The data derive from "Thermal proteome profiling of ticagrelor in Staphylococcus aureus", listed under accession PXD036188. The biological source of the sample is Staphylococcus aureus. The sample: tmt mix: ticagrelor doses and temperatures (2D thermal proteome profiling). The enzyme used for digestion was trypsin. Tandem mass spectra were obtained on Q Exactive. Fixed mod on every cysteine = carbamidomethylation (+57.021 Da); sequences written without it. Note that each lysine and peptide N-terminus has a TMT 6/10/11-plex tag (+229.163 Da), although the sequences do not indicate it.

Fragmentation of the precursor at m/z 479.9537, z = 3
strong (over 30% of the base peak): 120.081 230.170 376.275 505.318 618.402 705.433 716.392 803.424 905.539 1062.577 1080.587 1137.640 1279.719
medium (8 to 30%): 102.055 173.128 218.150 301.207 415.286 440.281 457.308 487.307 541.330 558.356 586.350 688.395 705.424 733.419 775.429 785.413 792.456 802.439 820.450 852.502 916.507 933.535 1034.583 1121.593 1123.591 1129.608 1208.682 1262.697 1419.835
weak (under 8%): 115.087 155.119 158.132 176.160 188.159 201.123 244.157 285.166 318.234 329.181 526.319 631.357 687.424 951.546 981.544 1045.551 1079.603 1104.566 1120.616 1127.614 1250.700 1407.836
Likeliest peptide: AREFSLEK
Confidence: near certain
Other candidates: none found
Modifications: only the fixed ones
Elemental formula: C59[13C]8H110N14[15N]2O18
Monoisotopic mass: 1436.8393 Da
Precursor error: -0.0 ppm
Bonds covered: 7 of 7
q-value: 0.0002
Precursor neutral mass: 1436.839 Da
Order not fixed by the main ion series: none
Peak assignments:
m/z 102.06: immonium E
m/z 120.08: immonium F
m/z 173.13: int. SL-CO
m/z 201.12: int. SL
m/z 230.17: cleaved tag
m/z 244.16: y2-H2O^2+
m/z 285.17: b3-NH3^2+
m/z 301.21: b1
m/z 376.28: y1
m/z 440.28: b2-NH3
m/z 457.31: b2
m/z 487.31: y2-H2O
m/z 505.32: y2
m/z 558.36: a3
m/z 586.35: b3
m/z 618.40: y3
m/z 687.42: y4-H2O
m/z 705.42: a4
m/z 705.43: y4
m/z 716.39: b4-NH3
m/z 733.42: b4
m/z 792.46: a5
m/z 802.44: b5-H2O
m/z 803.42: b5-NH3
m/z 820.45: b5
m/z 852.50: y5
m/z 905.54: a6
m/z 916.51: b6-NH3
m/z 933.54: b6
m/z 981.54: y6
m/z 1034.58: a7
m/z 1045.55: b7-NH3
m/z 1062.58: b7
m/z 1120.62: y7-NH3
m/z 1137.64: y7